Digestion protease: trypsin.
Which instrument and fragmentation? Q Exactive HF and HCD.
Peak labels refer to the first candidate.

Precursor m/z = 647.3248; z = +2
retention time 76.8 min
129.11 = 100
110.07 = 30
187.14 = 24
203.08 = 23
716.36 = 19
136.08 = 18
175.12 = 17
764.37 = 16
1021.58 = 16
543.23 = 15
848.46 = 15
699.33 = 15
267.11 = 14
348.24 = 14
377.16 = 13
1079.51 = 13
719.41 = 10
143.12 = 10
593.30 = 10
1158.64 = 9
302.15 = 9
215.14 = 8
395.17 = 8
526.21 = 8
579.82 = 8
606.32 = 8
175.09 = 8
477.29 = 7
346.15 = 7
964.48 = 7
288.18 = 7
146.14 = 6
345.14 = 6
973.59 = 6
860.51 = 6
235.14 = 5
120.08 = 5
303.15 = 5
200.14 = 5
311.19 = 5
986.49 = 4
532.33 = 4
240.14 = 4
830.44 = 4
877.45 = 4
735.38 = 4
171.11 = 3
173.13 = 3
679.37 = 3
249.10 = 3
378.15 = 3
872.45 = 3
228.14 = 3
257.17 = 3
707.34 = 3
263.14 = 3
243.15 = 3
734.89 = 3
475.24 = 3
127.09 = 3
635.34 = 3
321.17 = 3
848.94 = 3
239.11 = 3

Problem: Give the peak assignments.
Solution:
175.12 y1
593.30 y5
707.34 y6
764.37 y7
877.45 y8
964.48 y9
1079.51 y10
215.14 b2
187.14 a2
136.08 Imm-Y

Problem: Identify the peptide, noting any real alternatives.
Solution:
- TLDSLGNPSAYR (prob. 99%)

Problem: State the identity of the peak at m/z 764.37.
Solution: m/z 764.37 corresponds to y7, i.e. the last 7 residues (GNPSAYR), charge 1+.